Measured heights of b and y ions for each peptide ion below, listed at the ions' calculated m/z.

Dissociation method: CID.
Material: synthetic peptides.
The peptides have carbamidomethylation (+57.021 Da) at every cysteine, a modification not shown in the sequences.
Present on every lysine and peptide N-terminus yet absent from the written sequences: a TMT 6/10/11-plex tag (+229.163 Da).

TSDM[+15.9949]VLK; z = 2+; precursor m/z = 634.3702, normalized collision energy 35
376.276 333 y1
489.360 222 y2
533.277 999 b3
588.428 111 y3
735.464 333 y4
892.465 111 b6

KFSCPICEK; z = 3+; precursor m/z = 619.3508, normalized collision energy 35
294.218 110 b1 2+
333.178 50 y3 2+
367.752 80 b2 2+
376.276 350 y1
389.720 20 y4 2+
411.268 240 b3 2+
438.247 170 y5 2+
491.283 719 b4 2+
505.318 310 y2
518.262 60 y6 2+
539.810 200 b5 2+
561.778 10 y7 2+
587.428 200 b1
596.352 939 b6 2+
635.312 10 y8 2+
665.349 999 y3
676.367 280 b7 2+
734.497 60 b2
740.888 270 b8 2+
778.433 160 y4
821.529 70 b3
875.486 629 y5
981.559 110 b4
1035.516 90 y6
1078.612 10 b5
1122.548 40 y7
1191.696 50 b6
1269.617 50 y8

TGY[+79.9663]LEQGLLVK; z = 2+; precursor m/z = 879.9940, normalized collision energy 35
331.218 100 b1
376.276 999 y1
388.239 50 b2
475.344 460 y2
588.428 539 y3
631.269 160 b3
701.512 150 y4
714.889 10 y10 2+
744.353 170 b4
758.534 539 y5
873.396 80 b5
886.592 220 y6
1001.454 350 b6
1015.635 200 y7
1058.476 170 b7
1128.719 230 y8
1171.560 470 b8
1284.644 440 b9
1371.749 40 y9
1383.712 729 b10
1428.770 150 y10

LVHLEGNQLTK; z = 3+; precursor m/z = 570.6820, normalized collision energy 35
290.194 90 b3 2+
343.254 20 b1
346.736 70 b4 2+
359.737 10 y4 2+
376.276 250 y1
411.258 390 b5 2+
416.758 10 y5 2+
439.768 150 b6 2+
442.323 80 b2
477.323 999 y2
496.790 350 b7 2+
509.790 20 y7 2+
560.819 729 b8 2+
579.382 170 b3
590.407 480 y3
617.361 869 b9 2+
634.862 20 y9 2+
667.885 80 b10 2+
692.466 80 b4
718.466 90 y4
821.508 60 b5
832.509 40 y5
878.530 30 b6
889.530 110 y6
992.573 40 b7
1018.573 20 y7

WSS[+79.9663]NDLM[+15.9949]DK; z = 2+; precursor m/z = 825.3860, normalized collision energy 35
376.276 999 y1
416.250 190 b1
491.303 100 y2
503.282 110 b2
574.249 90 y7 2+
638.338 110 y3
670.280 30 b3
751.422 709 y4
784.323 470 b4
866.449 60 y5
899.350 480 b5
980.492 390 y6
1012.434 100 b6
1147.490 70 y7
1159.469 100 b7
1234.522 60 y8
1274.496 470 b8

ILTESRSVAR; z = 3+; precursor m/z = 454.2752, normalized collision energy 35
175.119 100 y1
246.156 40 y2
294.682 10 y5 2+
338.198 999 y6 2+
343.254 110 b1
345.224 50 y3
402.720 20 y7 2+
432.257 250 y4
456.338 60 b2
465.285 110 b6 2+
508.801 60 b7 2+
509.786 80 y9 2+
557.386 120 b3
558.335 190 b8 2+
593.853 410 b9 2+
686.429 310 b4
773.461 20 b5

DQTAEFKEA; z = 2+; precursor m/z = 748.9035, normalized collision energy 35
345.197 310 b1
362.216 30 y4 2+
473.256 120 b2
574.303 130 b3
576.355 180 y3
639.858 559 b7 2+
645.341 180 b4
704.380 999 b8 2+
723.424 350 y4
774.383 310 b5
852.466 160 y5
921.452 110 b6
923.504 260 y6
1024.551 160 y7
1152.610 200 y8

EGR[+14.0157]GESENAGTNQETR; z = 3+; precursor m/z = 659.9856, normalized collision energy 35
267.138 10 y4 2+
276.167 310 y2
293.679 50 b3 2+
359.213 80 b1
374.683 10 y6 2+
386.711 120 b5 2+
416.234 70 b2
430.227 130 b6 2+
438.712 20 y8 2+
494.749 290 b7 2+
495.734 30 y9 2+
533.268 80 y4
551.770 210 b8 2+
560.255 40 y10 2+
586.351 70 b3
587.289 100 b9 2+
603.771 90 y11 2+
615.799 140 b10 2+
643.372 260 b4
647.311 130 y5
723.345 160 b12 2+
748.358 100 y6
772.415 20 b5
787.374 190 b13 2+
805.380 300 y7
810.372 140 y15 2+
851.895 999 b14 2+
876.417 110 y8
902.419 170 b15 2+
988.490 40 b7
990.460 120 y9
1102.533 90 b8
1119.503 10 y10
1173.570 30 b9
1206.535 20 y11
1230.591 20 b10
1331.639 20 b11
1335.577 20 y12
1392.599 30 y13

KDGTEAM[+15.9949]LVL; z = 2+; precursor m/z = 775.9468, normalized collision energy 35
495.287 20 b5 2+
530.806 30 b6 2+
587.428 20 b1
604.323 150 b7 2+
660.865 669 b8 2+
702.455 40 b2
710.400 999 b9 2+

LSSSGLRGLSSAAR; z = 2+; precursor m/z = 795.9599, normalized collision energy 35
317.193 48 y3
343.254 333 b1
404.225 143 y4
430.286 190 b2
465.778 95 y9 2+
491.257 95 y5
494.288 48 y10 2+
517.318 190 b3
537.804 95 y11 2+
550.835 95 b9 2+
581.320 143 y12 2+
594.351 95 b10 2+
604.350 238 b4
624.836 95 y13 2+
637.867 238 b11 2+
661.363 856 y7
673.385 285 b12 2+
708.904 951 b13 2+
774.456 999 b6
930.548 476 y9
987.578 143 b8
1074.601 95 y11
1100.662 95 b9
1161.633 48 y12
1187.695 48 b10
1248.666 95 y13
1345.764 143 b12
1416.801 951 b13

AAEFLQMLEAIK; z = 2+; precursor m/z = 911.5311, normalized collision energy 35
301.207 70 b1
372.244 80 b2
376.276 519 y1
467.286 50 y6 2+
489.360 390 y2
501.287 290 b3
531.315 40 y7 2+
560.397 500 y3
587.857 30 y8 2+
648.355 360 b4
661.391 10 y9 2+
689.440 250 y4
761.440 370 b5
802.524 370 y5
889.498 999 b6
933.564 220 y6
1020.539 370 b7
1061.623 190 y7
1133.623 320 b8
1174.707 180 y8
1262.665 400 b9
1321.775 220 y9
1333.702 200 b10
1446.786 150 b11
1450.818 40 y10
1521.855 60 y11

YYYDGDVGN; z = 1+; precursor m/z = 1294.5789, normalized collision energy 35
393.234 40 b1
556.297 90 b2
719.360 90 b3
834.387 859 b4
891.409 40 b5
902.353 20 y8
1006.436 999 b6
1105.504 390 b7
1162.525 180 b8